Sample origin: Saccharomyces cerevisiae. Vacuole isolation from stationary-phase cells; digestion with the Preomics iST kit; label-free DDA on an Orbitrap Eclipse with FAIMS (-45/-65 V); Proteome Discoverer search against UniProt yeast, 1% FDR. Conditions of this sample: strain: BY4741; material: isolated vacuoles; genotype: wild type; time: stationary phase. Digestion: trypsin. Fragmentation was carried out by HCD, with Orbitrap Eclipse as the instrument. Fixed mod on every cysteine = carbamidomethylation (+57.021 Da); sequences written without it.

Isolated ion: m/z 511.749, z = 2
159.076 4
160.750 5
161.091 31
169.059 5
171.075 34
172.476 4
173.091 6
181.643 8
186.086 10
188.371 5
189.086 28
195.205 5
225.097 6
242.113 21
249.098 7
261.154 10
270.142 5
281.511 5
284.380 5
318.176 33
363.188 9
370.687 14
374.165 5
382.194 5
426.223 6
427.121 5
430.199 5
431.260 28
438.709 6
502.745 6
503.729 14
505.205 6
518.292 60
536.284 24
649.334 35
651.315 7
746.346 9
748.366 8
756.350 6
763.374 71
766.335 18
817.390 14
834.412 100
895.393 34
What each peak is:
261.15 y3 +GGK
318.18 y4 +G
431.26 y5 +L
518.29 y6 +S
649.33 y7 +M
763.37 y8 +N
382.19 y8++
834.41 y9 +A
189.09 b2 +ST
374.17 b4 +AN
505.21 b5 +M
746.35 y8-NH3
817.39 y9-NH3
171.08 b2-H2O
242.11 b3-H2O
161.09 a2
502.75 parent-H2O++
173.09 internal-TA
186.09 internal-AN
Top candidate: STANMSLGGGK (confidence 99%)
Formula: C40H71N13O16S
Calculated monoisotopic mass: 1021.4862 Da
Intensity explained: 70%
Taxon: Saccharomyces cerevisiae
Measured neutral mass: 1021.483 Da
Peptide ends: one end was not made by the enzyme
Order not shown by the fragments: S1-T2, G9-K11